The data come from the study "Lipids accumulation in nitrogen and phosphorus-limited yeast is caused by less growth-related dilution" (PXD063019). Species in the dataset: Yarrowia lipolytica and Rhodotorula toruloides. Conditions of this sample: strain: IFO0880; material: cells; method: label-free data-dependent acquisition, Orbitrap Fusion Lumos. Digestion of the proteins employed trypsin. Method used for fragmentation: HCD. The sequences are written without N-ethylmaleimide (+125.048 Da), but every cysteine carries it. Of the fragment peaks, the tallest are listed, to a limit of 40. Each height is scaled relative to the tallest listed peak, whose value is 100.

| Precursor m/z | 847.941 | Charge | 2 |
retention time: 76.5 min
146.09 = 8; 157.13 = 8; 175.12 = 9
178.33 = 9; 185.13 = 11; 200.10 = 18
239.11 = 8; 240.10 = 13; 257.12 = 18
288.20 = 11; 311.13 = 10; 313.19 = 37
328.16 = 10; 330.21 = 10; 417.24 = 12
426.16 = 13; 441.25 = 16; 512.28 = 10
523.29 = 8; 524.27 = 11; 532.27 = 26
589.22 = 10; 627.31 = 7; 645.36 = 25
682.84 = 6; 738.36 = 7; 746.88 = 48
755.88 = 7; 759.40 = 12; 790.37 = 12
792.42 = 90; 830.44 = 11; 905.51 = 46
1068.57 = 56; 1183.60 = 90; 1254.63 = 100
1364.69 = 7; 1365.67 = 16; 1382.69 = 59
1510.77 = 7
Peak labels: {"175.12": "y1 +R", "288.20": "y2 +I", "417.24": "y3 +E", "532.27": "y4 +D", "645.36": "y5 +I", "792.42": "y6 +F", "905.51": "y7 +I", "1068.57": "y8 +Y", "1183.60": "y9 +D", "1254.63": "y10 +A", "1382.69": "y11 +Q", "755.88": "y12²⁺ +Q", "185.13": "b2 +IA", "313.19": "b3 +Q", "441.25": "b4 +Q", "512.28": "b5 +A", "627.31": "b6 +D", "790.37": "b7 +Y", "1364.69": "y11-H2O", "1365.67": "y11-NH3", "682.84": "y11-H2O²⁺", "746.88": "y12-H2O²⁺", "157.13": "a2", "200.10": "int AQ", "257.12": "int QQ", "328.16": "int AQQ"}
Possible identities:
* IAQQADYIFIDEIR (99%)
Explained intensity: 85%; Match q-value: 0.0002